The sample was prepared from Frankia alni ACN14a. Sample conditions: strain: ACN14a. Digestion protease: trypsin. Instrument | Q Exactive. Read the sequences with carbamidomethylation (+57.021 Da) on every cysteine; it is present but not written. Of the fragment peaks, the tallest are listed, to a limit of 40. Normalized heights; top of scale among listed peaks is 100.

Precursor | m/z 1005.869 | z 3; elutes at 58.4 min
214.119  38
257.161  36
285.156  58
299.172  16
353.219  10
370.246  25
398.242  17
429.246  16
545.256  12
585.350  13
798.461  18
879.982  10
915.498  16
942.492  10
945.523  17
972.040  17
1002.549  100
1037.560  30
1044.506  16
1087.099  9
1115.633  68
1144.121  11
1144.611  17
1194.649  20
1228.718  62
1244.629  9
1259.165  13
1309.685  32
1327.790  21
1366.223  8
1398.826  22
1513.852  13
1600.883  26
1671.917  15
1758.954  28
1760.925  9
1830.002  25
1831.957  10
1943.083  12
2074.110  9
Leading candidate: GVGAITETNVMLASASDAVIIGFNVRPQGK - near certain
Molecular formula: C131H219N37O42S
Theoretical neutral mass: 3014.5859 Da
Explained intensity: 89%
Bonds covered: 23 of 29
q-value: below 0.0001
Protein match: Translation initiation factor IF-2 (infB, Q0RDS4)
Position in protein: 856-885
Taxon: Frankia alni
Residues the ladder does not order: G1-G3, N24-V25, P27-K30
Marked peaks: {"b3": 214.119, "a4": 257.161, "b4": 285.156, "a5": 370.246, "b5": 398.242, "y4": 429.246, "y5": 585.350, "y7": 798.461, "y17 2+": 879.982, "y18 2+": 915.498, "b10": 942.492, "y8": 945.523, "y19 2+": 972.040, "y9": 1002.549, "y20 2+": 1037.560, "y21 2+": 1087.099, "y10": 1115.633, "y22 2+": 1144.121, "y23 2+": 1194.649, "y11": 1228.718, "y24 2+": 1259.165, "y25 2+": 1309.685, "y12": 1327.790, "y26 2+": 1366.223, "y13": 1398.826, "y14": 1513.852, "y15": 1600.883, "y16": 1671.917, "y17": 1758.954, "y18": 1830.002, "y19": 1943.083, "y20": 2074.110}